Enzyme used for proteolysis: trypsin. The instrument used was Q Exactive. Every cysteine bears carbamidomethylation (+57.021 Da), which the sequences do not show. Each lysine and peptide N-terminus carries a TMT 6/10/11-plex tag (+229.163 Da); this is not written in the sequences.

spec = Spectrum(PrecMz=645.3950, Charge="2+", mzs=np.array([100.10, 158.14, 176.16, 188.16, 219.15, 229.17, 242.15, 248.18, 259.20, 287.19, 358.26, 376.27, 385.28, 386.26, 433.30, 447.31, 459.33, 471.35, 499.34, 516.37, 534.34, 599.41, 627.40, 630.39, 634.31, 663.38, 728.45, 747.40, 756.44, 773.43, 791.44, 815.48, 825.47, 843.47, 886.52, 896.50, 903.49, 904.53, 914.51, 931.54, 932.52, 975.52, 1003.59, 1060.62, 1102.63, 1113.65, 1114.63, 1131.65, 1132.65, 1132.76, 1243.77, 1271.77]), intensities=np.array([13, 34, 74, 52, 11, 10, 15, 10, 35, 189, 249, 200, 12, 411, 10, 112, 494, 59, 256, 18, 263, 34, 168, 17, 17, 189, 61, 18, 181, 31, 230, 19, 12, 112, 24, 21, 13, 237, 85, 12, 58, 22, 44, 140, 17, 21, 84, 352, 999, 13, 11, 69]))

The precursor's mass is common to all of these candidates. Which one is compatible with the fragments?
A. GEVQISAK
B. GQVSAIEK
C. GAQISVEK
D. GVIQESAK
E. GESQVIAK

Choose D, GVIQESAK. Count of matched b and y ions: 8 for A, 4 for B, 4 for C, 14 for D and 6 for E.

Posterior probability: 99%
Annotated peaks: 376.27 y1, 447.31 y2, 534.34 y3, 663.38 y4, 791.44 y5, 904.53 y6, 1003.59 y7, 287.19 b1, 386.26 b2, 499.34 b3, 627.40 b4, 756.44 b5, 843.47 b6, 914.51 b7, 773.43 y5-H2O, 886.52 y6-H2O, 825.47 b6-H2O, 896.50 b7-H2O, 259.20 a1, 358.26 a2, 471.35 a3, 599.41 a4, 728.45 a5, 815.48 a6, 242.15 int(IQ)